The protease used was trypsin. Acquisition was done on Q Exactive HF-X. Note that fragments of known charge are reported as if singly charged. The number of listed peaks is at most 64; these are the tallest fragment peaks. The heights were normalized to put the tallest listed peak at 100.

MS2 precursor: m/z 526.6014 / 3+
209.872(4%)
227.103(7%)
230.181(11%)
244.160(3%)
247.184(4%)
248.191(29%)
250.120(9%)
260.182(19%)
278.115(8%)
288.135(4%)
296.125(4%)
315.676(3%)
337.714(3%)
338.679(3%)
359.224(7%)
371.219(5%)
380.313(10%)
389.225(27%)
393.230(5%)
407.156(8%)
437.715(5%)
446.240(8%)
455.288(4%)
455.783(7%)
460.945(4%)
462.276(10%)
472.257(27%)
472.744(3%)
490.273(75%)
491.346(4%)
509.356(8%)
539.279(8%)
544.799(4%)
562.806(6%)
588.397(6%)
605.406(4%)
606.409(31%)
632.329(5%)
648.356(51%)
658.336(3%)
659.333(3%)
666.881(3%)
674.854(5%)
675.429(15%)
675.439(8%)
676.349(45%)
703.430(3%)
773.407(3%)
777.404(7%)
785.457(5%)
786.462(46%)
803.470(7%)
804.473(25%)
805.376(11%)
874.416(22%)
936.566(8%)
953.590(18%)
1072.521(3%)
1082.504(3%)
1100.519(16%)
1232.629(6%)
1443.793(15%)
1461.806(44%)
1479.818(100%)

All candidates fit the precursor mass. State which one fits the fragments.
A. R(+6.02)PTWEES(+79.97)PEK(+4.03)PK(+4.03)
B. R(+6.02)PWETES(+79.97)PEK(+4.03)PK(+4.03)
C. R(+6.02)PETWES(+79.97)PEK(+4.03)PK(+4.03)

Choose C, R(+6.02)PETWES(+79.97)PEK(+4.03)PK(+4.03).

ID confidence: 99%
Labelled peaks:
- int(PE), 227.103
- y2-18, 230.181
- y2, 248.191
- b2, 260.182
- int(TW), 288.135
- b5^2, 338.679
- int(PEK(+4.03)), 359.224
- b3-18, 371.219
- y3, 380.313
- b3, 389.225
- b7-98^2, 437.715
- a4, 462.276
- b4, 490.273
- y4-18, 491.346
- y4, 509.356
- y5-18, 588.397
- y5, 606.409
- a5, 648.356
- b5-18, 658.336
- y6-98, 675.429
- b5, 676.349
- y6, 773.407
- y7-98, 804.473
- b7-98, 874.416
- b9-98, 1100.519
- b10-98, 1232.629